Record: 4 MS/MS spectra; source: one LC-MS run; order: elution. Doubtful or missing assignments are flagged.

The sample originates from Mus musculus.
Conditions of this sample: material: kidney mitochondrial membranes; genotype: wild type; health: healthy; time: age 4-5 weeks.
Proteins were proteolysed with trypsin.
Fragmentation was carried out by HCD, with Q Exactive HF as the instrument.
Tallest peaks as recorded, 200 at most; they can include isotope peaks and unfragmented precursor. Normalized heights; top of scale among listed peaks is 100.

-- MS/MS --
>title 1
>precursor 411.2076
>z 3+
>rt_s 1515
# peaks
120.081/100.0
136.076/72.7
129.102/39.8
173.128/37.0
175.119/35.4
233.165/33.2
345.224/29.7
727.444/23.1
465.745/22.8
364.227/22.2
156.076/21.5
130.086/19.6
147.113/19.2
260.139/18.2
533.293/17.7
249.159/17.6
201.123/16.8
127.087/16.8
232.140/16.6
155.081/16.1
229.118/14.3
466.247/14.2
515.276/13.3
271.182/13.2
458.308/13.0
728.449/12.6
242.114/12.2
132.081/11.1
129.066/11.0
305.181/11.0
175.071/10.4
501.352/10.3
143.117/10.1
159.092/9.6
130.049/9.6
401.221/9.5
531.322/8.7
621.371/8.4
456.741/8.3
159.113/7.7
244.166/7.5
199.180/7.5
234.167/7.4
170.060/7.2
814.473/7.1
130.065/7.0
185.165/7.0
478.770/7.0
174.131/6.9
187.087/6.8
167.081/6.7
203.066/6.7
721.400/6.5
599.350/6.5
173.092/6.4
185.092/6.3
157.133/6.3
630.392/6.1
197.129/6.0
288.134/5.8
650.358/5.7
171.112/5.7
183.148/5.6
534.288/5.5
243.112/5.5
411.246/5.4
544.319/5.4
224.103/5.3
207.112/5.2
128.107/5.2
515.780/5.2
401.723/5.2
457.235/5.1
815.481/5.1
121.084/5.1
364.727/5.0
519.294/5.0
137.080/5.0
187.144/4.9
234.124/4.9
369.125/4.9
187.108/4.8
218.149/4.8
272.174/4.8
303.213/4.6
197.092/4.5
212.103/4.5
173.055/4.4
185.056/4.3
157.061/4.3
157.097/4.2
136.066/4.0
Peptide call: DSVEMEIRPR - moderate
Neutral mass: 1230.601 Da
Ions assigned:
m/z 175.119: y1
m/z 272.174: y2
m/z 271.182: y4 2+
m/z 401.221: y6 2+
m/z 465.745: y7 2+
m/z 515.276: y8 2+
m/z 203.066: b2
m/z 456.741: y7-H2O 2+
m/z 457.235: y7-NH3 2+
m/z 185.056: b2-H2O
m/z 175.071: a2
m/z 401.723: y6 2+ 13C
m/z 466.247: y7 2+ 13C
m/z 515.780: y8 2+ 13C

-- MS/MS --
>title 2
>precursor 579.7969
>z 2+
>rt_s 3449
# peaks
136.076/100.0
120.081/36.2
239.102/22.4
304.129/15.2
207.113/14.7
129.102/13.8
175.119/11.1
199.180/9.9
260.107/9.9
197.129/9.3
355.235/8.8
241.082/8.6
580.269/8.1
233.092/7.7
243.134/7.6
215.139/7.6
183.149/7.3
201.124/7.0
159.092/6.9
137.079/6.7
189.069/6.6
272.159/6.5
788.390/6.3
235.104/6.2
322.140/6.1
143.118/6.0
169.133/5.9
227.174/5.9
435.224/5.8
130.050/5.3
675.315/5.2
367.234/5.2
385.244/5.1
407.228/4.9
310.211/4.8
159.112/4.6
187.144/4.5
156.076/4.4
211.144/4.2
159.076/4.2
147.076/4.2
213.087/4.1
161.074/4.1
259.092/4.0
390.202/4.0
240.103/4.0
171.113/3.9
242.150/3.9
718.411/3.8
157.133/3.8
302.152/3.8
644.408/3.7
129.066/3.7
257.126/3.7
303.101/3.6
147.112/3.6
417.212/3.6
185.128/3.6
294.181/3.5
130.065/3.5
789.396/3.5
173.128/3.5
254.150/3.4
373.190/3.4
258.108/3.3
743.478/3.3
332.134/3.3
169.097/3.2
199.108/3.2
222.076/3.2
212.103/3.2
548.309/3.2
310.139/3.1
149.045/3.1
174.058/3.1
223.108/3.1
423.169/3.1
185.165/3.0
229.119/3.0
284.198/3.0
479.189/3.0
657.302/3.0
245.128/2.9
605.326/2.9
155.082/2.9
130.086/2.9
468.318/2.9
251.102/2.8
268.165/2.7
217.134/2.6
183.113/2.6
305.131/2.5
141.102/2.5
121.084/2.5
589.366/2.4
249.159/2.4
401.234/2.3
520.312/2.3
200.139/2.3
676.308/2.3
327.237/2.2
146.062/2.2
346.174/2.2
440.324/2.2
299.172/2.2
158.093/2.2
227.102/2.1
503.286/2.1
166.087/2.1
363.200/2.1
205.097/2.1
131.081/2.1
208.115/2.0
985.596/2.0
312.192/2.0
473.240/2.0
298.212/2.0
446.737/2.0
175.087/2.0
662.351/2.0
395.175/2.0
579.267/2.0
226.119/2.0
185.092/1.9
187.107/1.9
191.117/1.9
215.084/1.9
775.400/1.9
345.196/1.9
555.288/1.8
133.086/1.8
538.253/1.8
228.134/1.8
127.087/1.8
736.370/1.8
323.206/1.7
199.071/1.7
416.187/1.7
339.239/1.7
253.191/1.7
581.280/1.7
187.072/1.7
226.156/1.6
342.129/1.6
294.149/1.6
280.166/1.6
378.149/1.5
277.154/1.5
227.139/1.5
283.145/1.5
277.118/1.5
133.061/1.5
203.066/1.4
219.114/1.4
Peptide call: YSALIIGMAYG - very high
Molecular formula: C54H83N11O15S
Theoretical neutral mass: 1157.5791 Da
Precursor error: +0.1 ppm
Bonds covered: 7 of 10
From protein: ATP synthase F(0) complex subunit e, mitochondrial (Atp5me, Q06185)
Organism: Mus musculus
Neutral mass: 1157.579 Da
Ions assigned:
m/z 239.102: y2
m/z 310.139: y3
m/z 251.102: b2
m/z 322.140: b3
m/z 435.224: b4
m/z 548.309: b5
m/z 718.411: b7
m/z 423.169: y4-H2O
m/z 233.092: b2-H2O
m/z 304.129: b3-H2O
m/z 417.212: b4-H2O
m/z 223.108: a2
m/z 407.228: a4
m/z 520.312: a5
m/z 254.150: int. SAL-H2O
m/z 260.107: int. GMA
m/z 272.159: int. SAL
m/z 284.198: int. IIG
m/z 298.212: int. ALI
m/z 302.152: int. IGM
m/z 373.190: int. IGMA
m/z 385.244: int. SALI
m/z 136.076: Imm-Y
m/z 137.079: Imm-Y 13C
m/z 240.103: y2 13C
m/z 305.131: b3-H2O 13C

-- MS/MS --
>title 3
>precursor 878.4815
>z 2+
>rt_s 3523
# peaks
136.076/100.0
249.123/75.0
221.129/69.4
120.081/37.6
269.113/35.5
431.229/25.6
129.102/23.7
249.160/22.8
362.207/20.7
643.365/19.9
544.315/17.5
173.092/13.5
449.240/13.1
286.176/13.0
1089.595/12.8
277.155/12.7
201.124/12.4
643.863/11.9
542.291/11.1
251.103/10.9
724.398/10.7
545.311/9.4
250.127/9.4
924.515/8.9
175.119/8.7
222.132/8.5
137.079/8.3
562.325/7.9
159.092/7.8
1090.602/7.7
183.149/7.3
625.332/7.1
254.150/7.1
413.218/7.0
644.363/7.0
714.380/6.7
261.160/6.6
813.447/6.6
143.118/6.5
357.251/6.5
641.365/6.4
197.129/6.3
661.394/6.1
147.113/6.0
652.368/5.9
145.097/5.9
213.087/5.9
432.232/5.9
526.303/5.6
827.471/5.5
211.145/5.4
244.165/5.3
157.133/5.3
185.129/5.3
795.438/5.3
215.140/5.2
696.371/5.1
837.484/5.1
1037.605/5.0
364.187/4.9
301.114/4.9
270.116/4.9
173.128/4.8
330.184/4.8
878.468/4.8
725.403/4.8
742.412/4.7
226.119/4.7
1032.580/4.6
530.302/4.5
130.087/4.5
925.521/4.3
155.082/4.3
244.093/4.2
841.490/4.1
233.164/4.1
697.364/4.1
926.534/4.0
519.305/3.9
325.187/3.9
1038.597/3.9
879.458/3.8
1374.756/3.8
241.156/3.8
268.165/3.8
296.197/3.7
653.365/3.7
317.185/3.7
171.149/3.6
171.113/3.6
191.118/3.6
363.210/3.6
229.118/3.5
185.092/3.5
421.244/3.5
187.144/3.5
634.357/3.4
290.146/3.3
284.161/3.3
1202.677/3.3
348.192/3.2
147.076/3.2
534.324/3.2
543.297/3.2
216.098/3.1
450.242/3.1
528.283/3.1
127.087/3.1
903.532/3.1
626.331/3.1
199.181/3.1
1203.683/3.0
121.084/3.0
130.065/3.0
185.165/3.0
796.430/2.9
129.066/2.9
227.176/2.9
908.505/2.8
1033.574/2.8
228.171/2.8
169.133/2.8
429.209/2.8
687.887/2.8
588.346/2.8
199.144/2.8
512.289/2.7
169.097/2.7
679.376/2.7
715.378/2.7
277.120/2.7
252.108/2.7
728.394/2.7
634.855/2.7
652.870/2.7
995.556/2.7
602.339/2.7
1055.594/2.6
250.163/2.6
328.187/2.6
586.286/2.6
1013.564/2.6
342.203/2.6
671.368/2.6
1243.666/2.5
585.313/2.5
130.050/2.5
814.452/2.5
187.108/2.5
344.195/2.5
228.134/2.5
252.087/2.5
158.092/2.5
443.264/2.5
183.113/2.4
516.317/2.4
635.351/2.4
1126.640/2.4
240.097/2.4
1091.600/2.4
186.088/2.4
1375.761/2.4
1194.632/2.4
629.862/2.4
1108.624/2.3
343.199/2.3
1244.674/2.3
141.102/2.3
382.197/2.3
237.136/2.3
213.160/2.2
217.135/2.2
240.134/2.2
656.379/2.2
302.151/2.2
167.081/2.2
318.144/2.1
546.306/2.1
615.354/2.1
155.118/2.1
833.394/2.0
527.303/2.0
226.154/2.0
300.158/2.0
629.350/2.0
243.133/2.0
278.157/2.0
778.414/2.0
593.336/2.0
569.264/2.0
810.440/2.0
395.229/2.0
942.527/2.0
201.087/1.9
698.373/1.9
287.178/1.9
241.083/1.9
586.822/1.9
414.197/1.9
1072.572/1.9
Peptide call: TFLSIVKNEGITALYS - very high
Molecular formula: C81H130N18O25
Theoretical neutral mass: 1754.9455 Da
Precursor error: +1.7 ppm
Bonds covered: 12 of 15
From protein: Mitochondrial ornithine transporter 1 (Slc25a15, Q9WVD5)
Organism: Mus musculus
Neutral mass: 1754.948 Da
Ions assigned:
m/z 269.113: y2
m/z 382.197: y3
m/z 724.398: y7
m/z 1194.632: y11
m/z 249.123: b2
m/z 362.207: b3
m/z 449.240: b4
m/z 562.325: b5
m/z 661.394: b6
m/z 903.532: b8
m/z 1032.580: b9
m/z 1089.595: b10
m/z 1202.677: b11
m/z 652.368: b12 2+
m/z 1374.756: b13
m/z 687.887: b13 2+
m/z 251.103: y2-H2O
m/z 364.187: y3-H2O
m/z 344.195: b3-H2O
m/z 431.229: b4-H2O
m/z 544.315: b5-H2O
m/z 443.264: b8-H2O 2+
m/z 1072.572: b10-NH3
m/z 593.336: b11-NH3 2+
m/z 643.365: b12-H2O 2+
m/z 679.376: b13-NH3 2+
m/z 221.129: a2
m/z 421.244: a4
m/z 143.118: int. GI-CO
m/z 145.097: int. TA-CO
m/z 155.082: int. TA-H2O
m/z 157.133: int. AL-CO
m/z 171.113: int. GI
m/z 173.092: int. TA
m/z 173.128: int. LS-CO
m/z 183.113: int. LS-H2O
m/z 185.129: int. AL
m/z 185.165: int. IV-CO
m/z 187.144: int. IT-CO
m/z 197.129: int. IT-H2O
m/z 201.124: int. LS
m/z 213.160: int. IV
m/z 215.140: int. IT
m/z 216.098: int. NE-CO
m/z 228.171: int. VK
m/z 233.164: int. FL-CO
m/z 244.093: int. NE
m/z 249.160: int. LY-CO
m/z 261.160: int. FL
m/z 268.165: int. ITA-H2O
m/z 277.155: int. LY
m/z 286.176: int. ITA
m/z 300.158: int. EGI
m/z 301.114: int. NEG
m/z 330.184: int. FLS-H2O
m/z 343.199: int. GITA
m/z 348.192: int. FLS
m/z 414.197: int. NEGI
m/z 429.209: int. KNEG
m/z 120.081: Imm-F
m/z 136.076: Imm-Y
m/z 121.084: Imm-F 13C
m/z 137.079: Imm-Y 13C
m/z 222.132: a2 13C
m/z 250.127: b2 13C
m/z 250.163: int. LY-CO 13C
m/z 252.108: y2-H2O 13C
m/z 270.116: y2 13C
m/z 278.157: int. LY 13C
m/z 287.178: int. ITA 13C
m/z 363.210: b3 13C
m/z 432.232: b4-H2O 13C
m/z 450.242: b4 13C
m/z 643.863: b12-H2O 2+ 13C
m/z 644.363: b12-H2O 2+ 13C2
m/z 652.870: b12 2+ 13C
m/z 725.403: y7 13C
m/z 1090.602: b10 13C
m/z 1091.600: b10 13C2
m/z 1203.683: b11 13C
m/z 1375.761: b13 13C

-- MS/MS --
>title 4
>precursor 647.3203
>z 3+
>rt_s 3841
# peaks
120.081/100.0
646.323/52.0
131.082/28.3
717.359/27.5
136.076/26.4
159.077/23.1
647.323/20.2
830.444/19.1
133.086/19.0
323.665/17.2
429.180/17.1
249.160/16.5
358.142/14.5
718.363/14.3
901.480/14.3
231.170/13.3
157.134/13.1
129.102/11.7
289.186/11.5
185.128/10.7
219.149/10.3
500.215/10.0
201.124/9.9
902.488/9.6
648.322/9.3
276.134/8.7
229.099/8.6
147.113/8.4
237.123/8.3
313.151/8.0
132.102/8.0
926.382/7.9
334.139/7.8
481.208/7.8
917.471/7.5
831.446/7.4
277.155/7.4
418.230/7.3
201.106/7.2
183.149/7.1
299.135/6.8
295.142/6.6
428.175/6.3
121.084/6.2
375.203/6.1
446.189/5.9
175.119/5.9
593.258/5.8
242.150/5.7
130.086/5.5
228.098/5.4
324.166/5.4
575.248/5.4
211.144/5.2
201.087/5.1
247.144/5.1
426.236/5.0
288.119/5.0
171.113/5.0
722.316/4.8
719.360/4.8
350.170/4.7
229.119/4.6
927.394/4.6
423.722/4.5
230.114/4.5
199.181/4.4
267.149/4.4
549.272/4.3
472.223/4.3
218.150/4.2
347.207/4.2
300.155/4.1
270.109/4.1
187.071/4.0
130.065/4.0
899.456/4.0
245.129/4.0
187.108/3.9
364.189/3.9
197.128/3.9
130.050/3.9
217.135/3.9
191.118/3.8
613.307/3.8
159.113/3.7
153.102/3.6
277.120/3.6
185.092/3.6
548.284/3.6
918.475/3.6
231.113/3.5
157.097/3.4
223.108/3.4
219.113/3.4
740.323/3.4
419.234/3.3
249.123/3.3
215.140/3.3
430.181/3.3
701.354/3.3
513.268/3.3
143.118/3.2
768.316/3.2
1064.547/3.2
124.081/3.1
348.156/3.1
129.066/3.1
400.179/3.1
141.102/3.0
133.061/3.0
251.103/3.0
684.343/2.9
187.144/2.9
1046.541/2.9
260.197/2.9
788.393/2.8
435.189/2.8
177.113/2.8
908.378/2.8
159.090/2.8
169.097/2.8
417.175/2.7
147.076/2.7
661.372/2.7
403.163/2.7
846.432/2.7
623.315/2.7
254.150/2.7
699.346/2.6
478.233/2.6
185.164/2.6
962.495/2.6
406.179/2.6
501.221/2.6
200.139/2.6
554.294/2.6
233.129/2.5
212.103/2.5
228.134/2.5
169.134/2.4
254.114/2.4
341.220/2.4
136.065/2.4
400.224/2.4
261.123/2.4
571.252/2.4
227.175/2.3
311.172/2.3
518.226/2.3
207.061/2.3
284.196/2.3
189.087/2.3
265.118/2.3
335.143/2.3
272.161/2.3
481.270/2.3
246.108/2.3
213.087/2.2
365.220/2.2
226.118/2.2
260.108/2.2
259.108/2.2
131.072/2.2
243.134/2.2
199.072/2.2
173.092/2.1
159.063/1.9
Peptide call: SASAEFFADIALAPMEAAK - very high
Molecular formula: C87H134N20O28S
Theoretical neutral mass: 1938.9397 Da
Precursor error: -0.3 ppm
Bonds covered: 15 of 18
From protein: Solute carrier family 25 member 3 (Slc25a3, Q8VEM8)
Organism: Mus musculus
Neutral mass: 1938.939 Da
Ions assigned:
m/z 147.113: y1
m/z 218.150: y2
m/z 289.186: y3
m/z 418.230: y4
m/z 549.272: y5
m/z 323.665: y6 2+
m/z 717.359: y7
m/z 830.444: y8
m/z 901.480: y9
m/z 159.077: b2
m/z 246.108: b3
m/z 446.189: b5
m/z 593.258: b6
m/z 740.323: b7
m/z 926.382: b9
m/z 129.102: y1-H2O
m/z 130.086: y1-NH3
m/z 200.139: y2-H2O
m/z 201.124: y2-NH3
m/z 272.161: y3-NH3
m/z 400.224: y4-H2O
m/z 201.106: y4-NH3 2+
m/z 699.346: y7-H2O
m/z 228.098: b3-H2O
m/z 299.135: b4-H2O
m/z 428.175: b5-H2O
m/z 575.248: b6-H2O
m/z 722.316: b7-H2O
m/z 908.378: b9-H2O
m/z 131.082: a2
m/z 647.323: prec 3+
m/z 141.102: int. AP-CO
m/z 157.134: int. IA-CO
m/z 169.097: int. AP
m/z 173.092: int. AE-CO
m/z 185.128: int. IA
m/z 187.071: int. AD
m/z 191.118: int. FA-CO
m/z 201.087: int. AE
m/z 212.103: int. ASA-H2O
m/z 219.113: int. FA
m/z 229.099: int. PM
m/z 229.119: int. DI
m/z 230.114: int. ASA
m/z 249.123: int. EF-CO
m/z 259.108: int. EF-H2O
m/z 267.149: int. FF-CO
m/z 270.109: int. SAE-H2O
m/z 277.120: int. EF
m/z 288.119: int. SAE
m/z 295.142: int. FF
m/z 300.155: int. ADI
m/z 334.139: int. FAD
m/z 348.156: int. AEF
m/z 358.142: int. PME
m/z 403.163: int. MEAA
m/z 429.180: int. APME
m/z 435.189: int. SAEF
m/z 481.208: int. FFAD
m/z 500.215: int. PMEAA
m/z 120.081: Imm-F
m/z 121.084: Imm-F 13C
m/z 324.166: y6 2+ 13C
m/z 335.143: int. FAD 13C
m/z 419.234: y4 13C
m/z 430.181: int. APME 13C
m/z 501.221: int. PMEAA 13C
m/z 718.363: y7 13C
m/z 719.360: y7 13C2
m/z 831.446: y8 13C
m/z 902.488: y9 13C